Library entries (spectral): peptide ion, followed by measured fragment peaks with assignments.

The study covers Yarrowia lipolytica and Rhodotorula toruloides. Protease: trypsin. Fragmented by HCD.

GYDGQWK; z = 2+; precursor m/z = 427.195
129.101: 1.8 y1-H2O+
130.085: 1.9 y1-NH3+
136.075: 48.9 imm(Y)
136.087: 1.2
147.112: 3.8 y1+
159.091: 5.5 imm(W)
173.055: 1.6 int(DG)
186.086: 2.1 int(GQ)
190.081: 1.6
193.096: 100.0 a2+
193.115: 1.5
193.128: 1.4
193.137: 1.1
221.091: 8.9 b2+
279.096: 2.5 int(YD)
283.103: 1.7
288.170: 1.6
298.154: 1.8
301.113: 11.2 int(DGQ)
315.180: 1.8 y2-H2O+
316.164: 2.2 y2-NH3+
333.191: 20.3 y2+
336.118: 1.9 b3+
398.684: 2.0 y6++
443.238: 1.6 y3-H2O+
444.223: 2.1 y3-NH3+
459.198: 1.1
461.250: 1.5 y3+
487.193: 3.2 int(DGQW)
501.244: 1.4 y4-NH3+
518.271: 25.4 y4+
615.288: 4.6 y5-H2O+
616.272: 3.7 y5-NH3+
633.298: 74.7 y5+
Reliability: 99%

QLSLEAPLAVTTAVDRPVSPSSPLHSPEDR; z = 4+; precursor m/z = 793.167
173.127: 7.2 int(LS-CO)
175.118: 6.6 y1+
197.127: 7.5 int(PV)
201.122: 6.0 int(LS)
214.154: 17.9 a2+
242.149: 11.5 b2+
282.180: 8.5 int(APL)
311.170: 4.9 b3-H2O+
329.181: 4.6 b3+
330.165: 7.8 int(SLE)
381.248: 5.1 int(PLAV)
397.244: 4.6
407.228: 5.1
425.239: 6.4 b4-NH3+
475.737: 4.6 y8++
554.282: 8.5 y15+++
603.270: 5.9 y5+
632.834: 4.7
740.333: 4.9 y6+
749.716: 5.5 y21+++
773.396: 7.5 y22+++
784.161: 6.9
784.411: 11.5
788.662: 43.2 prec-H2O++++
788.915: 100.0 prec-NH3++++
830.921: 5.8 y15++
837.440: 5.1
843.440: 62.1 y24+++
867.119: 31.2 y25+++
904.466: 5.9
910.135: 6.3 y26+++
937.968: 11.9 y17++
973.488: 13.0 y18++
977.174: 10.0
1024.012: 13.9 y19++
1074.535: 37.6 y20++
1124.071: 21.5 y21++
1159.587: 22.4 y22++
1216.131: 8.0 y23++
1264.656: 21.8 y24++
Reliability: 99%